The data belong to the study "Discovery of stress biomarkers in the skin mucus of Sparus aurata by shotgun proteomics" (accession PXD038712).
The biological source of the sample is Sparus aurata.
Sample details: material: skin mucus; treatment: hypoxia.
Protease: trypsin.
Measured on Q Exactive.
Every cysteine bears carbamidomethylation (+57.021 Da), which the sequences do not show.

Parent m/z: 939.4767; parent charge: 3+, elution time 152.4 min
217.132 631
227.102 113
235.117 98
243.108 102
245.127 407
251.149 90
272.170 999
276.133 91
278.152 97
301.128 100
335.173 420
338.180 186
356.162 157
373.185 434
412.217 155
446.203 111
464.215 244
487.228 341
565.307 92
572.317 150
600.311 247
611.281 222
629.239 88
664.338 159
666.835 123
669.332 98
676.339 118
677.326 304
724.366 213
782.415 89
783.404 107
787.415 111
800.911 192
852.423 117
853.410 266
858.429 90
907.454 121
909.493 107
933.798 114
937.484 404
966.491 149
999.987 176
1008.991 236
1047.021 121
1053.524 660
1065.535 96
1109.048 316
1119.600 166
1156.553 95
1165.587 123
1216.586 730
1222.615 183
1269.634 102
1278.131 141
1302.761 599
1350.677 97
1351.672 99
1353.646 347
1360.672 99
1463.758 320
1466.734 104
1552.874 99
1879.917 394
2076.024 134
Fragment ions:
217.132	a2
235.117	internal-HP
243.108	internal-QN
245.127	b2
251.149	internal-LH
276.133	internal-FQ
278.152	y2
301.128	internal-HY
335.173	y3
338.180	internal-SLH
356.162	b3-NH3
373.185	b3
446.203	y4-H2O
464.215	y4
487.228	b4
572.317	a5
600.311	b5
611.281	y5
666.835	b13-H2O++
669.332	b6-H2O
677.326	y11++
724.366	y6
782.415	b7-H2O
783.404	b7-NH3
800.911	b15++
853.410	y7
909.493	a8
933.798	prec-NH3+++
937.484	b8
966.491	y8
999.987	y18-H2O++
1008.991	y18++
1047.021	b19++
1053.524	y9
1065.535	y19++
1109.048	y20++
1165.587	y21++
1216.586	y10
1222.615	y22++
1278.131	y23-NH3++
1350.677	b13
1351.672	y24-NH3++
1353.646	y11
1463.758	b14
1466.734	y12
1879.917	y17
2076.024	b19-NH3
Rank 1: PFQNLSLHPASSALHYSIELFEGMK, probability 99%
Calculated mass: 2815.4003 Da
Precursor error: +2.8 ppm
Precursor neutral mass: 2815.408 Da